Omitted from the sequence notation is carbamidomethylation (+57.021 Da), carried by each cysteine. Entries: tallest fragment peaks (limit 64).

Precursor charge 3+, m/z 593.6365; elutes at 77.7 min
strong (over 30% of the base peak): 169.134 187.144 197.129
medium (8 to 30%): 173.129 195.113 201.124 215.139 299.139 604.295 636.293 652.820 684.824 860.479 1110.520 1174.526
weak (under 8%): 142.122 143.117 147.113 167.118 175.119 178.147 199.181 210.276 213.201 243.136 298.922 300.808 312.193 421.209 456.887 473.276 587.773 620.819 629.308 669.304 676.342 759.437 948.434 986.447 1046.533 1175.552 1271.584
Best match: TLPVPPPEAHASM[Oxidation]M[Oxidation]LR
Assignment confidence: confident
Chemical formula: C77H127N21O23S2 | Error: +1.2 ppm | Explained intensity: 53% | Cleavages seen: 8 of 15 | Protein match: Glutathione S-transferase theta-2 (Gstt2, P30713) | Protein positions: 224-239 | Taxon: Rattus norvegicus | Measured neutral mass: 1777.888 Da | Order not shown by the fragments: T1-L2, P7-E8, A9-A11, S12-L15
Labelled peaks:
m/z 167.118: int PP-CO
m/z 175.119: y1
m/z 187.144: a2
m/z 195.113: int PP
m/z 197.129: b2-H2O
m/z 215.139: b2
m/z 312.193: b3
m/z 421.209: int PPPE
m/z 587.773: y10^2+
m/z 604.295: y11-CH4SO^2+
m/z 636.293: y11^2+
m/z 652.820: y12-CH4SO^2+
m/z 669.304: y5
m/z 676.342: y6-CH4SO
m/z 684.824: y12^2+
m/z 948.434: y8
m/z 1174.526: y10
m/z 1271.584: y11

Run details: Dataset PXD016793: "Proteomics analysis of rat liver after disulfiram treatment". Biological source: Rattus norvegicus. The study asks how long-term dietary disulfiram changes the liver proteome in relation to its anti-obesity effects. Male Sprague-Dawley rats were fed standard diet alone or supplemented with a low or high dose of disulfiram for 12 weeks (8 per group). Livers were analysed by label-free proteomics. Sample conditions: strain: Sprague-Dawley; material: liver; treatment: none (standard diet alone); dose: 0 mg/kg body weight; medium: standard diet; time: 12 weeks. The digesting enzyme was trypsin. The spectra come from Q Exactive, and fragmentation was by HCD.